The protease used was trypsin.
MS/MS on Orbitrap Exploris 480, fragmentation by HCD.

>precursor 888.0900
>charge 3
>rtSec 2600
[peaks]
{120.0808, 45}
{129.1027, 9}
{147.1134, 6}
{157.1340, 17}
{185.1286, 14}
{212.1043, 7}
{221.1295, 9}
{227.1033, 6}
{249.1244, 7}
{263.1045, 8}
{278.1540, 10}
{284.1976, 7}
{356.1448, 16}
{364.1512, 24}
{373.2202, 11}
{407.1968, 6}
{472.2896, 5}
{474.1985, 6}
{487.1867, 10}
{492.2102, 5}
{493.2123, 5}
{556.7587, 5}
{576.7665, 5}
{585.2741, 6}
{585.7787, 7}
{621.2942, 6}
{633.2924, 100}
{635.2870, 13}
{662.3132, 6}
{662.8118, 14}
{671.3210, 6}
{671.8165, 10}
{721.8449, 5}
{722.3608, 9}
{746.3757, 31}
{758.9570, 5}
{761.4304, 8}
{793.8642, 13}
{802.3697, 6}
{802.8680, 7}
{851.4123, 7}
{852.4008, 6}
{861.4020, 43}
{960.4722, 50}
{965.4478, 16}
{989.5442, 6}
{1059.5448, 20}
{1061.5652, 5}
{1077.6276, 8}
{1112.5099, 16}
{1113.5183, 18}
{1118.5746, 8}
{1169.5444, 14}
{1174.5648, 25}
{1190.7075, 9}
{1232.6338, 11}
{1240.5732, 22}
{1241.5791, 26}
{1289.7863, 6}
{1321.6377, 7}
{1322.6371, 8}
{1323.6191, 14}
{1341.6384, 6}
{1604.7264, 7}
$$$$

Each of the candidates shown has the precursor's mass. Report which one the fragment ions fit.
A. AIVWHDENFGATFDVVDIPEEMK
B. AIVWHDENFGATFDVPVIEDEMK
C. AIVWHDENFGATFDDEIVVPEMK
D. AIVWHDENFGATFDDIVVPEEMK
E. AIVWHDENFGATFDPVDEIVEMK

Best fit: A

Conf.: 99%
Fragment matches: 147.1134: y1, 278.1540: y2, 407.1968: y3, 633.2924: y5, 746.3757: y6, 861.4020: y7, 960.4722: y8, 1059.5448: y9, 1174.5648: y10, 1321.6377: y11, 185.1286: b2, 284.1976: b3, 722.3608: b6, 851.4123: b7, 965.4478: b8, 1112.5099: b9, 556.7587: b9++, 1169.5444: b10, 585.2741: b10++, 1240.5732: b11, 1341.6384: b12, 671.3210: b12++, 802.3697: b14++, 129.1027: y1-H2O, 576.7665: b10-NH3++, 1323.6191: b12-H2O, 662.3132: b12-H2O++, 662.8118: b12-NH3++, 793.8642: b14-NH3++, 157.1340: a2, 221.1295: internal TF-CO, 227.1033: internal PE, 249.1244: internal TF, 263.1045: internal FD, 356.1448: internal PEE, 364.1512: internal TFD, 487.1867: internal PEEM, 120.0808: F immonium, 585.7787: b10++ isotope, 802.8680: b14++ isotope, 1113.5183: b9 isotope, 1241.5791: b11 isotope, 1322.6371: y11 isotope